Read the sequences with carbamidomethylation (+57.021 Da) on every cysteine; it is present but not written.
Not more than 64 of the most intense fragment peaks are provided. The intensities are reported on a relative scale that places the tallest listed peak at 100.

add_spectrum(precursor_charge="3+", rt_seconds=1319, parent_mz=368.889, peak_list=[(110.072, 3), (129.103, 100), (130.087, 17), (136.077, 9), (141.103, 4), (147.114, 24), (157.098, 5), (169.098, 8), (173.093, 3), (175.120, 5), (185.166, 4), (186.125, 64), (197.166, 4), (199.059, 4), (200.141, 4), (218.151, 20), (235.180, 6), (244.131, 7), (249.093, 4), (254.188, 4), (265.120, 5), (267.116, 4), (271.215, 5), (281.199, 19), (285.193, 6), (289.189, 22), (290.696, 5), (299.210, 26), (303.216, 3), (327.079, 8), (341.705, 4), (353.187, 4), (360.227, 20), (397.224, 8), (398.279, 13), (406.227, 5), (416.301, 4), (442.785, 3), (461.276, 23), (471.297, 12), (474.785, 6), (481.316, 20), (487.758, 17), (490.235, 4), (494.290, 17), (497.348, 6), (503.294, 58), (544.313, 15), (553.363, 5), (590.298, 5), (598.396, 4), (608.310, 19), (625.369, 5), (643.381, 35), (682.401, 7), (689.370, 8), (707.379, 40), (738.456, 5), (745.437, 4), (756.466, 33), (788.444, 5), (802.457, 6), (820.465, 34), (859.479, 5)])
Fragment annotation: a2 (129.103), y1-NH3 (130.087), y1 (147.114), b2 (157.098), int. TA (173.093), int. GK (186.125), y2-H2O (200.141), y2 (218.151), int. TAA (244.131), int. M(+15.99)T (249.093), b3 (285.193), y3 (289.189), int. GKI (299.210), y4 (360.227), b4 (398.279), y9-CH4SO 2+ (442.785), y5 (461.276), y10-CH4SO 2+ (471.297), y9 2+ (474.785), y10-H2O 2+ (494.290), b5 (497.348), y10 2+ (503.294), y6-CH4SO (544.313), y6-H2O (590.298), y6 (608.310), y7-CH4SO (643.381), y7-H2O (689.370), y7 (707.379), b7 (745.437), y8-CH4SO (756.466), y8-H2O (802.457), y8 (820.465)
Possible sequences:
1) VGKIVM(+15.99)TAAAK: near certain
Mods: oxidation on M6 | Molecular formula: C48H89N13O14S | Calculated monoisotopic mass: 1103.6373 Da | Share of listed intensity explained: 76% | From protein: Aldehyde dehydrogenase family 3 member B1 (ALDH3B1, P43353) | Residues: 192-202 | Neutral mass: 1103.645 Da | Order not fixed by the main ion series: none

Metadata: Sampled organism(s): Homo sapiens. The proteins underwent trypsin digestion. The fragments were produced by HCD.